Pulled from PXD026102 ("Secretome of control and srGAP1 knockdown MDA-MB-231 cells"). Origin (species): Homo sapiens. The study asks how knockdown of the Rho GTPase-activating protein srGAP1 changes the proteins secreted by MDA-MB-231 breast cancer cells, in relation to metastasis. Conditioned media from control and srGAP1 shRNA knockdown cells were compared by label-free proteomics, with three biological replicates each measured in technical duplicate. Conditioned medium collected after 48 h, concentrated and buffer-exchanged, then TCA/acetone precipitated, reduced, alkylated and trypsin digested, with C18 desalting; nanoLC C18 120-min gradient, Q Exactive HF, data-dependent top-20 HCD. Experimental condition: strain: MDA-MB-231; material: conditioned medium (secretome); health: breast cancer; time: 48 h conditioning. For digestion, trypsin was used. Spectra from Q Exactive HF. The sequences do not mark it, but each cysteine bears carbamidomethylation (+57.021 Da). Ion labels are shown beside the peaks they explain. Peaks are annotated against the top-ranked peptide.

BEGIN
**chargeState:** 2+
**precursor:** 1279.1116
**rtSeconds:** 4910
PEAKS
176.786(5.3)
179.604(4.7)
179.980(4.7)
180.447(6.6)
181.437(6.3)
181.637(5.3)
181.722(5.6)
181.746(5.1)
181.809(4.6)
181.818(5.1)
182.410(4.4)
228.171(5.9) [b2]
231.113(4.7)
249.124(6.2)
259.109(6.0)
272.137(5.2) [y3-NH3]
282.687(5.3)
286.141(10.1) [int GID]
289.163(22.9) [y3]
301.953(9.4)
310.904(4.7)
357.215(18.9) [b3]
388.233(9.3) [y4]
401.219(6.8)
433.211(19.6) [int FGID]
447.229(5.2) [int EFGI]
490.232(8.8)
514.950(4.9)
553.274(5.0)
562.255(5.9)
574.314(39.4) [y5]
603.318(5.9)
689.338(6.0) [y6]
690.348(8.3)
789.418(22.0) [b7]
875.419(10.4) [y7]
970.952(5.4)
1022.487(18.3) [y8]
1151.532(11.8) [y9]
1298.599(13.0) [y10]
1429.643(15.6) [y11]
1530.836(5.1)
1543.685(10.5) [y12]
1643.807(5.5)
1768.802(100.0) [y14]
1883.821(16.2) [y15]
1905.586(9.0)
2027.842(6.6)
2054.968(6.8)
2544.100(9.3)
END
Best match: VKEFGIDPQNMFEFWDWVGGR
Confidence: 0.99
Elemental formula: C120H165N29O32S
Theoretical neutral mass: 2556.1896 Da
Precursor mass error: +7.4 ppm
Share of listed intensity explained: 66%
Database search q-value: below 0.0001
Protein match: Glucose-6-phosphate isomerase (GPI, P06744)
Protein positions: 253-273
Species: Homo sapiens